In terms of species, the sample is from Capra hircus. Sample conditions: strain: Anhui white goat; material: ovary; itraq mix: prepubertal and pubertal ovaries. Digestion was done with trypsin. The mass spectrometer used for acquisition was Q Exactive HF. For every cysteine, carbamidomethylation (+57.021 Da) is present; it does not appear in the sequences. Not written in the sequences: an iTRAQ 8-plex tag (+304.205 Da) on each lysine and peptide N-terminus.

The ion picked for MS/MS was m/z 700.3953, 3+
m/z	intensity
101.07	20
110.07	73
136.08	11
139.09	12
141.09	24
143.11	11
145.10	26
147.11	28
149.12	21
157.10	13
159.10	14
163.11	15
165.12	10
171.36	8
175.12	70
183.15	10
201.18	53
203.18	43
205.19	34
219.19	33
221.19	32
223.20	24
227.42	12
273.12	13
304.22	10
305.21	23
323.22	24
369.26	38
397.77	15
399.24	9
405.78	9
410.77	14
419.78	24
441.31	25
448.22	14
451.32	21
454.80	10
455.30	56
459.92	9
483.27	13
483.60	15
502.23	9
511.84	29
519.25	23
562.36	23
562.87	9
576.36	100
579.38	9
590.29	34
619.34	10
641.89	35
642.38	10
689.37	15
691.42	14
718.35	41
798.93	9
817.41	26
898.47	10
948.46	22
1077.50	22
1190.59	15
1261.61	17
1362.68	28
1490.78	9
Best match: KTALEMVQAAGTDR (prob. 0.99)
Modified residues: only the fixed ones | Calculated mass: 2098.1666 Da | Share of listed intensity explained: 47% | Bond coverage: 11 of 13 | Source protein: DNA-directed RNA polymerases I and III subunit RPAC2 (POLR1D, A0A452FKK5) | Protein positions: 24-37 | Precursor neutral mass: 2098.164 Da
Peak annotations:
576.36  b5 2+
175.12  y1
455.30  b3 2+
718.35  y7
369.26  b1 2+
641.89  b6 2+
590.29  y6
511.84  b4 2+
1362.68  y13
817.41  y8
419.78  b2 2+
305.21  whole tag
519.25  y5
948.46  y9
1077.50  y10
101.07  imm(Q)
1261.61  y12
1190.59  y11
448.22  y4
691.42  b7 2+
410.77  b2-H2O 2+
273.12  y2-NH3
502.23  y5-NH3